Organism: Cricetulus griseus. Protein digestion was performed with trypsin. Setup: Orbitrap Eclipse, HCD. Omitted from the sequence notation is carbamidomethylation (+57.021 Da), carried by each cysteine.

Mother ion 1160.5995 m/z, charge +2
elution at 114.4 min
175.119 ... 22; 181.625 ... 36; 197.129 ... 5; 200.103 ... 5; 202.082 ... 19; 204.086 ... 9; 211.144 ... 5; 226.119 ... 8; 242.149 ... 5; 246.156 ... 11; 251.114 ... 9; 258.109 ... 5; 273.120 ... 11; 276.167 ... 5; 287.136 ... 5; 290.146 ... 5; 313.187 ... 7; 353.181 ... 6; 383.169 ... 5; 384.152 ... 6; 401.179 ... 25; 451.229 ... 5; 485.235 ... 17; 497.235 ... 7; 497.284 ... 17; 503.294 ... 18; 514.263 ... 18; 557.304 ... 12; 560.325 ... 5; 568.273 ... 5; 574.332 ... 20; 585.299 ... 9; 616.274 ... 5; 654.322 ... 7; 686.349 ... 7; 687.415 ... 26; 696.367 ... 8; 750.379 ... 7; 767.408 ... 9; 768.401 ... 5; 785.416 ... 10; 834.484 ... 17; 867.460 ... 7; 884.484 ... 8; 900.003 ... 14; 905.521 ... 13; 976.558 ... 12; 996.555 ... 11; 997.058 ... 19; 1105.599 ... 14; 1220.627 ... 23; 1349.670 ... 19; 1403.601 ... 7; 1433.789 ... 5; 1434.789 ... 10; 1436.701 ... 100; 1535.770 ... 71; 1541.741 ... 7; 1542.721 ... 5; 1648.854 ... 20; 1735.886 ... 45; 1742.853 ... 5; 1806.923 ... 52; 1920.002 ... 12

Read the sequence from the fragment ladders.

In neutral form, the 2+ precursor at m/z 1160.5995 has a mass of 2319.184 Da.

y ions read from the C-terminal end; the starting point is water plus a proton (19.018):
y1 175.119: +156.101 = R
y 503.294: +328.175 = residues not identified by this step
y 574.332: +71.038 = A
y 687.415: +113.083 = L/I
y 834.484: +147.069 = F
y 905.521: +71.037 = A
y 976.558: +71.037 = A
y 1105.599: +129.041 = E
y 1220.627: +115.028 = D
y 1349.670: +129.043 = E
y 1436.701: +87.031 = S
y 1535.770: +99.069 = V
y 1648.854: +113.084 = L/I
y 1735.886: +87.032 = S
y 1806.923: +71.037 = A
y 1920.002: +113.079 = L/I
From the last y ion to the whole peptide (MH+): 400.19 = residues not identified by this step

b series, N-terminal end first, starting from the mass of a proton (1.007):
b2 202.082: +201.075 = possibly N + S (order not shown)
b3 273.120: +71.038 = A
b4 401.179: +128.059 = Q
b5 514.263: +113.084 = L/I
b6 585.299: +71.036 = A
b8 785.416: +200.117 = possibly L/I + S, or T + V (order not shown)
b9 884.484: +99.068 = V

Result: <gap 201.075>AQLASLVSEDEAAFLA<gap 328.175>R, incomplete where a mass is shown. L stands for leucine or isoleucine, which have the same mass.

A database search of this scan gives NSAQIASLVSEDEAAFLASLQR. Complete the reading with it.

The gap of 201.075 is NS, calculated 201.075.
The gap of 328.175 is SLQ, calculated 328.175.
Total: 2319.171 Da calculated, 2319.184 Da from the precursor.

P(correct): 0.99
Peak assignments: y1 (175.12), internal AQ (200.10), b2 (202.08), internal QI (242.15), b3 (273.12), internal SAQ (287.14), internal AQI (313.19), b4-H2O (383.17), b4-NH3 (384.15), b4 (401.18), b5-NH3 (497.24), y4 (503.29), b5 (514.26), y5-NH3 (557.30), b6-NH3 (568.27), y5 (574.33), b6 (585.30), b7-H2O (654.32), y6 (687.42), b8-H2O (767.41), b8 (785.42), y7 (834.48), b9-NH3 (867.46), b9 (884.48), y8 (905.52), y9 (976.56), y10 (1105.60), y11 (1220.63), y12 (1349.67), y13 (1436.70), y14 (1535.77), y15 (1648.85), y16 (1735.89), y17 (1806.92), y18 (1920.00)